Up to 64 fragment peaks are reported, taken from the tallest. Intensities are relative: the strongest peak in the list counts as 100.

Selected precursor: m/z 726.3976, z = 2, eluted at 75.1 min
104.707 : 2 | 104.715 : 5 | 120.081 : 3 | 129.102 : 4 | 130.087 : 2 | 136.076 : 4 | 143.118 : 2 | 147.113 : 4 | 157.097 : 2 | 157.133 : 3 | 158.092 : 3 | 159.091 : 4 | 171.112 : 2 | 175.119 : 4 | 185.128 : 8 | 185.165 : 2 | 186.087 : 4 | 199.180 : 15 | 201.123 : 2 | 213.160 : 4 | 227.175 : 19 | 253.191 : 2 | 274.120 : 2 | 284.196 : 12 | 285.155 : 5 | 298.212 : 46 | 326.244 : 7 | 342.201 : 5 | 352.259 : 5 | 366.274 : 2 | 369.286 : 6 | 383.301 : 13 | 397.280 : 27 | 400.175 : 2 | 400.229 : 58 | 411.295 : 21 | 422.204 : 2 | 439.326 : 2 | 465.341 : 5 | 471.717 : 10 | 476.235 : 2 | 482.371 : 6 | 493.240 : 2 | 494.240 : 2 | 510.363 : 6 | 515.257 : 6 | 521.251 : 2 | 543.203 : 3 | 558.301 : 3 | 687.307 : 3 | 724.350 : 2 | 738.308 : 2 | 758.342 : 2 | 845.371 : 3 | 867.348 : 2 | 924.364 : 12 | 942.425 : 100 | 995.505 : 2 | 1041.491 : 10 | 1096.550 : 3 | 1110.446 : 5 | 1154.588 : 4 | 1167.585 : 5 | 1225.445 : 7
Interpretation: LLALVPSAGDDPGAR 0.99
Elemental formula: C63H106N18O21; Monoisotopic mass: 1450.7780 Da; Matched intensity: 75%; Measured neutral mass: 1450.781 Da
Fragment annotation: 157.13 is internal-LA-CO, 158.09 is y1-NH3, 175.12 is y1, 185.13 is internal-LA, 185.17 is internal-LV-CO, 199.18 is a2, 213.16 is internal-LV, 227.18 is b2, 284.20 is internal-ALV, 298.21 is b3, 383.30 is a4, 397.28 is internal-LALV, 400.23 is y4, 411.30 is b4, 471.72 is y10²⁺, 482.37 is a5, 510.36 is b5, 515.26 is y5, 521.25 is y11²⁺, 543.20 is internal-PSAGDD, 687.31 is y7, 758.34 is y8, 845.37 is y9, 942.43 is y10, 1041.49 is y11, 1154.59 is y12
Another precursor seems to contribute: LLDWGEEDTMSR, 2+, precursor 726.33. Ions: 342.20 is b3, 494.24 is y4, 738.31 is y6, 867.35 is y7, 924.36 is y8, 1110.45 is y9

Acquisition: The sample derives from Marchantia polymorpha. Sample conditions: run type: fraction series; material: thallus with rhizoids; pooled conditions: Tak-1, Tak-2, Mpfer-1, Mpmri-1; extract: strong cation exchange fractionation; fraction: SCX fraction 6. Peptides were generated by digestion with trypsin. Tandem mass spectra were obtained on Q Exactive Plus by means of HCD fragmentation.